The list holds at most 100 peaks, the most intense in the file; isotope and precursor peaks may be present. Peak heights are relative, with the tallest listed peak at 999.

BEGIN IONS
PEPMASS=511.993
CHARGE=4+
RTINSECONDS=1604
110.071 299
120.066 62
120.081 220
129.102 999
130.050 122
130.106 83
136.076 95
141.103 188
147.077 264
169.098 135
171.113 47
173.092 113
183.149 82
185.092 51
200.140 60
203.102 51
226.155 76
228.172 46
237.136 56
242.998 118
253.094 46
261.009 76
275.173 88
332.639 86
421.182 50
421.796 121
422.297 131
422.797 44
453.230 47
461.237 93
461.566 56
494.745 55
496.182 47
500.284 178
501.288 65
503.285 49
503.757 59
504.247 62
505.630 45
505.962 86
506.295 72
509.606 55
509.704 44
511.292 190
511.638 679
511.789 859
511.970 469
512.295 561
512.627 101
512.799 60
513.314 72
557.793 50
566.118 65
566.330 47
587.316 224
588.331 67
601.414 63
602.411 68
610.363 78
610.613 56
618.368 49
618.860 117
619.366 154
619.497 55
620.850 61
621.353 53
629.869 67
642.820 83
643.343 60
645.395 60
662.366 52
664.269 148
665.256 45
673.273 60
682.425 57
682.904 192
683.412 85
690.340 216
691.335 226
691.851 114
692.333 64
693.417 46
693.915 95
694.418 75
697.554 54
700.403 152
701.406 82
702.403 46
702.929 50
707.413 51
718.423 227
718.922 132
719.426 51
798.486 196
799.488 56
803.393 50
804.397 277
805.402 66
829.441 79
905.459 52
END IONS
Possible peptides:
- PAHDQDPSKCHELSPREV, probability 99%
PTMs: none | Chemical formula: C85H133N27O30S | Theoretical neutral mass: 2043.9432 Da | Share of listed intensity explained: 18% | Cleavages seen: 8 of 17 | Species: Homo sapiens | Order not shown by the fragments: P1-A2, H3-D4, Q5-D6, S8-H11, P15-V18
What each peak is:
ion	m/z
Imm-H	110.07
a2	141.10
b2	169.10
b6++	332.64
b4	421.18
y12+++	461.24
internal HDQD	496.18
y4	500.28
y4 isotope	501.29
y5	587.32
y11++	642.82
b6	664.27
b12++	673.27
y12++	691.34
y6	700.40
y6 isotope	701.41
y7	829.44

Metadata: Species listed for the study: Escherichia coli and Homo sapiens. Conditions of this sample: strain: A549; material: cells. The peptides were not produced by a protease digestion step. Mass spectrometer Orbitrap Exploris 480, fragmentation HCD.